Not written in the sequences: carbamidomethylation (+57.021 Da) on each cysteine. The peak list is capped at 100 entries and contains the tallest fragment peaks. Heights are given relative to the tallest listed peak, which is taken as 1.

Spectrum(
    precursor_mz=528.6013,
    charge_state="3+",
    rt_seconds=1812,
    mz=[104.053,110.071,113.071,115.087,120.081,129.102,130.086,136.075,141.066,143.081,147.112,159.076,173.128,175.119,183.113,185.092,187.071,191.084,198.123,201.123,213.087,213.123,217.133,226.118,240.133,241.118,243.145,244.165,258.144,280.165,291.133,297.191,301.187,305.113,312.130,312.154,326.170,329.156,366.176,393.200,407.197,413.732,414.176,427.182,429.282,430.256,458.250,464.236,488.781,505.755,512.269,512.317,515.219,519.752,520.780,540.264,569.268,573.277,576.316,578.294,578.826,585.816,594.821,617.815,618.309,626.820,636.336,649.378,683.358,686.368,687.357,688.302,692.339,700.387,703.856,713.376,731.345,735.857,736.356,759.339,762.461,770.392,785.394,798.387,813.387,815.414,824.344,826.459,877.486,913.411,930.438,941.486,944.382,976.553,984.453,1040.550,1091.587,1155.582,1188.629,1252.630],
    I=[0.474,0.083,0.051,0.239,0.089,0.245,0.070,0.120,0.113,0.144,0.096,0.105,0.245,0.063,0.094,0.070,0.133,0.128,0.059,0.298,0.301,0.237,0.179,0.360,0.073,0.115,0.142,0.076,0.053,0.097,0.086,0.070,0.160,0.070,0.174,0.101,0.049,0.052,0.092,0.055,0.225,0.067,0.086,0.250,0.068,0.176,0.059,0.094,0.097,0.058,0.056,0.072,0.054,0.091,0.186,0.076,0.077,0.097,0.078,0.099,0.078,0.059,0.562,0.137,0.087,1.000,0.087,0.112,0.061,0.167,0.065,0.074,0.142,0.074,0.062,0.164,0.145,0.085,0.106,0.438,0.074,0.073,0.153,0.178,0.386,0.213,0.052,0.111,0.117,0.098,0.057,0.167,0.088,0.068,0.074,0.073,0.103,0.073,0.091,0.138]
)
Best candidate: ISMPDVDLHM(ox)KGPK, high
Calculated mass: 1582.7847 Da; Share of listed intensity explained: 48%; Backbone bonds with an ion: 13 of 13; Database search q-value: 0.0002; Source protein: Neuroblast differentiation-associated protein AHNAK (AHNAK, Q09666); Order not shown by the fragments: none
Fragment matches: 104.053 -> imm. M, 110.071 -> imm. H, 129.102 -> y1-H2O, 130.086 -> y1-NH3, 147.112 -> y1, 173.128 -> a2, 183.113 -> b2-H2O, 201.123 -> b2, 244.165 -> y2, 301.187 -> y3, 312.154 -> int(PDV), 366.176 -> int(DLH), 413.732 -> y7 2+, 427.182 -> int(PDVD), 429.282 -> y4, 488.781 -> y9-CH4SO 2+, 512.269 -> y9-NH3 2+, 512.317 -> y5-CH4SO, 520.780 -> y9 2+, 540.264 -> int(PDVDL), 576.316 -> y5, 578.294 -> y10 2+, 594.821 -> y11-CH4SO 2+, 617.815 -> y11-H2O 2+, 618.309 -> y11-NH3 2+, 626.820 -> y11 2+, 649.378 -> y6-CH4SO, 692.339 -> y12 2+, 703.856 -> y13-CH4SO 2+, 713.376 -> y6, 735.857 -> y13 2+, 736.356 -> y13 2+ isotope, 762.461 -> y7-CH4SO, 826.459 -> y7, 877.486 -> y8-CH4SO, 941.486 -> y8, 976.553 -> y9-CH4SO, 1040.550 -> y9, 1091.587 -> y10-CH4SO, 1155.582 -> y10, 1188.629 -> y11-CH4SO, 1252.630 -> y11

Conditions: The origin of the sample is Homo sapiens. Conditions of this sample: material: right atrium biopsy; clinical group: mitral valve regurgitation; fraction: 11. The proteins had been digested by trypsin. Fragmentation was carried out by HCD, with Q Exactive as the instrument.